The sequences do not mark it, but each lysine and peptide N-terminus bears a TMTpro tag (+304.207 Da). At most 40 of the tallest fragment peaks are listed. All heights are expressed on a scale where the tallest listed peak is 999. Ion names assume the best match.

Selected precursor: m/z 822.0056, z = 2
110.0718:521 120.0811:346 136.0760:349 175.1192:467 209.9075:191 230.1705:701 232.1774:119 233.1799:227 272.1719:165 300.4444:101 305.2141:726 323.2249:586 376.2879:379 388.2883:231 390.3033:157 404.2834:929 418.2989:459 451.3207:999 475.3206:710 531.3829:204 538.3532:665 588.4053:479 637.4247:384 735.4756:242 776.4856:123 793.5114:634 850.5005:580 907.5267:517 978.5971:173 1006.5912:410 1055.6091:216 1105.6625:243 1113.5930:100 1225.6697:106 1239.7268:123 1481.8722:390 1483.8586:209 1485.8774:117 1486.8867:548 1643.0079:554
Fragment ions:
- y1, 451.3207
- b1, 404.2834
- whole tag, 305.2141
- b2, 475.3206
- y2, 538.3532
- y5, 793.5114
- b5, 850.5005
- prec, 1643.0079
- b6, 907.5267
- b3, 588.4053
- b7, 1006.5912
- y3, 637.4247
- a1, 376.2879
- imm(F), 120.0811
- b8, 1105.6625
- b4, 735.4756
- y7, 1055.6091
- a7, 978.5971
- y5-NH3, 776.4856
- y9, 1239.7268
ID: VALFDGVVSK (very high, 99%)
Modified residues: only the fixed ones
Bond coverage: 9 of 9
Precursor neutral mass: 1641.997 Da
Residues whose order the peaks leave open: none

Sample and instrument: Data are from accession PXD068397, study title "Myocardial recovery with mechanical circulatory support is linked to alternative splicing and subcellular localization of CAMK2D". The sample was taken from Homo sapiens. Enzyme used for proteolysis: trypsin. Mass spectrometer: Q Exactive HF-X. Multiply charged fragments may be listed at their singly charged m/z, since the data were charge-deconvoluted.